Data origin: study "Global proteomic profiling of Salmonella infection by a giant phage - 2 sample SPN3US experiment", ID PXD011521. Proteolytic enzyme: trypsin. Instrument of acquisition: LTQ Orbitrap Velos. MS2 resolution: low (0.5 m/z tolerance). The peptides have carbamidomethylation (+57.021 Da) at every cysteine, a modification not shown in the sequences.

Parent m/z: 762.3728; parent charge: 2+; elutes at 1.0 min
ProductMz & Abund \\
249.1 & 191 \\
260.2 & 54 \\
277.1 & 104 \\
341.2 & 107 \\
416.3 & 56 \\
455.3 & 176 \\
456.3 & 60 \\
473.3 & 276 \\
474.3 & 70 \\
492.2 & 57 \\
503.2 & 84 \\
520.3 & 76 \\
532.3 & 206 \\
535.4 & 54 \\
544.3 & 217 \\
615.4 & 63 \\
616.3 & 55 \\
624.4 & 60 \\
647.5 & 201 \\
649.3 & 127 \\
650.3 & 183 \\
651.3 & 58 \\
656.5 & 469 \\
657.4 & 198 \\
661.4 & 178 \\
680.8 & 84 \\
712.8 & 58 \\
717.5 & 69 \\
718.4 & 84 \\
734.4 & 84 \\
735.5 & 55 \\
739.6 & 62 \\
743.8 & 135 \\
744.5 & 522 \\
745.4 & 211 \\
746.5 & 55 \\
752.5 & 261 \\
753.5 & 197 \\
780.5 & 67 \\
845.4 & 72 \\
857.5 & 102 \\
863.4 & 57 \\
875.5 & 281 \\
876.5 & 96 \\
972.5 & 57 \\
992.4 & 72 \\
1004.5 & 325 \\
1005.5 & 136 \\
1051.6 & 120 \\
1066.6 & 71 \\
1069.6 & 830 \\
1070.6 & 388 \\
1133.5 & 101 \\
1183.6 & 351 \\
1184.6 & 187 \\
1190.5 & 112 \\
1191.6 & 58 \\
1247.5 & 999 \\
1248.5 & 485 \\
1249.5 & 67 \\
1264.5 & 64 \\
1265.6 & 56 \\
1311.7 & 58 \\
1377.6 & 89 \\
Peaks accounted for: a2 at 249.1, y2 at 260.2, b2 at 277.1, a5 at 492.2, b5-NH3 or y8 2+ at 503.2, b5 at 520.3, y4 at 532.3, y11-H2O 2+ at 615.4, y11 2+ at 624.4, b6 at 649.3, y5 at 661.4, y12 2+ at 680.8, a7 at 734.4, b8-H2O at 845.4, y7-H2O at 857.5, b8 at 863.4, y7 at 875.5, y7 13C at 876.5, b9 at 992.4, y8 at 1004.5, y8 13C at 1005.5, y9 at 1133.5, y10 at 1190.5, y10 13C at 1191.6, y11 at 1247.5, y11 13C at 1248.5, b11 at 1264.5, b11 13C at 1265.6, b12 at 1377.6
Leading candidate: YLGGEELTEE(me)EIK
How sure: toss-up
Alternative assignments: YLGGEELTEEE(me)IK [toss-up]
Measured neutral mass: 1522.731 Da